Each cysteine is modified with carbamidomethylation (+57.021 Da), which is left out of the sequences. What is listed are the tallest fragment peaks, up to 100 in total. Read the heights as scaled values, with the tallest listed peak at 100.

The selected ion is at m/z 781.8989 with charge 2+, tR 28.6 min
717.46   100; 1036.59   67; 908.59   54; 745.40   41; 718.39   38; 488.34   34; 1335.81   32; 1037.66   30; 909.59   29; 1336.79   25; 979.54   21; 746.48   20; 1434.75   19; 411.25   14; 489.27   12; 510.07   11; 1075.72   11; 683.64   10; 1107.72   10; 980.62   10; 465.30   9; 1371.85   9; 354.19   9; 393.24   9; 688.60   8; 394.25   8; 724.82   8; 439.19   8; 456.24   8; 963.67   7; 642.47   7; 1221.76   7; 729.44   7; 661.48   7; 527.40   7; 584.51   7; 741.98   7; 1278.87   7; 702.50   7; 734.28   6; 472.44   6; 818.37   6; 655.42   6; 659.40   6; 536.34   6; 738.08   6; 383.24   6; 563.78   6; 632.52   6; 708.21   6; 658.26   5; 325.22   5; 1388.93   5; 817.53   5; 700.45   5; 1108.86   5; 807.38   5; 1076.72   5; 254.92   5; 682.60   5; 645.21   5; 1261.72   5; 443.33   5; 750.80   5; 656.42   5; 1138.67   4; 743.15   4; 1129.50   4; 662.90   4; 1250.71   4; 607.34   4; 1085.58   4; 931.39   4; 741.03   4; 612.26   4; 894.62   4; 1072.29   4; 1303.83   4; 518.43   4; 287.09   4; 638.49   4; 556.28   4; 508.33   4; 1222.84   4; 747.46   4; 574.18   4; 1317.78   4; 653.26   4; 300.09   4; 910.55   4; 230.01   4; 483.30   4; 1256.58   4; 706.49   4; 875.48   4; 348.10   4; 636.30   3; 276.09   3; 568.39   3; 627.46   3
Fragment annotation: y4 (488.34), y6 (688.60), y7 (745.40), y8 (908.59), y9 (979.54), y10 (1036.59), y11 (1107.72), y12 (1221.76), y14 (1335.81), y15 (1434.75), b5 (456.24), b6 (527.40), b7 (584.51), b8 (655.42), b9 (818.37), b10 (875.48), b12 (1075.72), b15 (1388.93), y10-H2O++ (510.07), y13-NH3 (1261.72), y14-H2O (1317.78), b4-NH3 (325.22), b5-NH3 (439.19), b8-NH3 (638.49), b15-NH3 (1371.85), y4 M+1 (489.27), y7 M+1 (746.48), y8 M+1 (909.59), y9 M+1 (980.62), y10 M+1 (1037.66), b12 M+1 (1076.72), y11 M+1 (1108.86), y12 M+1 (1222.84), y14 M+1 (1336.79)
Candidate: KVGGNAGAYGAEALER - 99%
PTMs: none
Molecular formula: C66H107N21O23
Calculated mass: 1561.7849 Da
Error: -1.0 ppm
Bonds covered: 11 of 15
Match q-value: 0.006
Observed mass: 1561.783 Da
Specificity: one end was not made by the enzyme

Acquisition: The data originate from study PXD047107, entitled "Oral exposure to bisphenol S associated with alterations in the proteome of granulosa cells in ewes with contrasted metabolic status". Sample source (organism): Ovis aries. Sample details: strain: Ile-de-France; material: granulosa cells from preovulatory follicles; fraction: gel band 4. Digestion: trypsin. Instrument used: LTQ Orbitrap Velos. Fragments were measured at unit resolution, so match them within 0.5 m/z.